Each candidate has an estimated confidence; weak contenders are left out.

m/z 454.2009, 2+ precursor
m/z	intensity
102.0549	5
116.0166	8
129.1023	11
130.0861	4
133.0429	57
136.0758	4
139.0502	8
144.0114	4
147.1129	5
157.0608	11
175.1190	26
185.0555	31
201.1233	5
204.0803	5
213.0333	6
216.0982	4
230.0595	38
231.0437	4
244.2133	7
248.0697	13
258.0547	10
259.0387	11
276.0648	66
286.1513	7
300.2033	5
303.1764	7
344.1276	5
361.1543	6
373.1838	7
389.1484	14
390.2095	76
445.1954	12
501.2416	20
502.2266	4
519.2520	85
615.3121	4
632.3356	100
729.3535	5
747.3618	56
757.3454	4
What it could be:
- C(+57.02)DLESQR [99%]
Mass error: +0.8 ppm | Share of listed intensity explained: 77% | Protein match: Ras family GTPase (EHI_058090, C4M8B0) | Precursor neutral mass: 906.387 Da | Order not fixed by the main ion series: none
Explained peaks:
102.05 → immonium E
133.04 → a1
175.12 → y1
216.10 → SQ internal
248.07 → a2
258.05 → b2-18
276.06 → b2
286.15 → y2-17
303.18 → y2
361.15 → a3
373.18 → y3-17
389.15 → b3
390.21 → y3
445.20 → precursor-18^2
501.24 → y4-18
502.23 → y4-17
519.25 → y4
615.31 → y5-17
632.34 → y5
729.35 → y6-18
747.36 → y6

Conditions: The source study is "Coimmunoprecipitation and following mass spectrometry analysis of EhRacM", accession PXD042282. The biological material was derived from Entamoeba histolytica HM-1:IMSS. Sample conditions: strain: HM-1:IMSS; material: trophozoites; genotype: empty vector (pEhEx-HA mock); treatment: DSP crosslinking; medium: BIS medium; extract: anti-HA co-immunoprecipitation eluate. Digestion of the proteins employed trypsin. The instrument in this experiment was Orbitrap Fusion Lumos.